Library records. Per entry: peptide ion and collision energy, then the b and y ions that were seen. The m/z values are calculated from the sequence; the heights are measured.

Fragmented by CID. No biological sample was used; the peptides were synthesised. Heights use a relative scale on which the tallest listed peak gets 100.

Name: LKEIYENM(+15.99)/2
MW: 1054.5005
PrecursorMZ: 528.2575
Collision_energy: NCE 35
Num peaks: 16
166.053 17 y1
242.186 13 b2
242.660 2 b4++
280.096 28 y2
371.229 13 b3
409.139 23 y3
445.735 7 b7++
471.715 2 y7++
484.313 86 b4
572.202 100 y4
647.376 49 b5
685.286 7 y5
776.419 38 b6
814.329 26 y6
890.462 29 b7
942.424 2 y7

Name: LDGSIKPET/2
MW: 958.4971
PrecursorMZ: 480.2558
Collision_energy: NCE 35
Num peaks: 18
229.118 45 b2
286.140 7 b3
337.690 3 y6++
346.161 25 y3
356.205 5 b7++
366.200 2 y7++
373.172 17 b4
420.727 7 b8++
423.714 5 y8++
474.256 39 y4
486.256 7 b5
587.340 52 y5
614.351 10 b6
674.372 10 y6
711.404 1 b7
731.393 100 y7
840.446 29 b8
846.420 13 y8

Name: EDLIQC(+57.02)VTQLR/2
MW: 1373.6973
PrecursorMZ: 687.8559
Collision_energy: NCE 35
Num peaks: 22
245.077 6 b2
288.203 23 y2
358.161 23 b3
388.708 1 y6++
416.262 23 y3
452.737 30 y7++
471.245 21 b4
509.279 10 y8++
517.309 55 y4
565.821 13 y9++
599.304 13 b5
616.378 21 y5
623.335 4 y10++
759.334 6 b6
776.408 60 y6
858.403 16 b7
904.467 100 y7
959.450 10 b8
1017.551 16 y8
1087.509 18 b9
1130.635 2 y9
1200.593 13 b10

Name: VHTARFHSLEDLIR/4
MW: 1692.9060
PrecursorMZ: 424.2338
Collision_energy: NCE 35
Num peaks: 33
175.119 14 y1
201.147 11 y3++
237.135 17 b2
238.134 2 b6+++
258.661 3 y4++
283.821 4 b7+++
288.203 48 y2
312.831 9 b8+++
323.182 5 y5++
338.182 2 b3
350.526 22 b9+++
356.698 3 b6++
377.205 2 y9+++
379.724 7 y6++
393.540 100 b10+++
401.287 29 y3
409.219 4 b4
431.883 17 b11+++
452.918 6 y11+++
468.744 34 b8++
469.577 27 b12+++
486.600 45 y12+++
491.769 3 y8++
507.272 3 b13+++
516.314 83 y4
525.286 15 b9++
532.286 55 y13+++
589.807 20 b10++
645.357 60 y5
647.320 64 b11++
703.862 8 b12++
712.389 2 b6
758.441 2 y6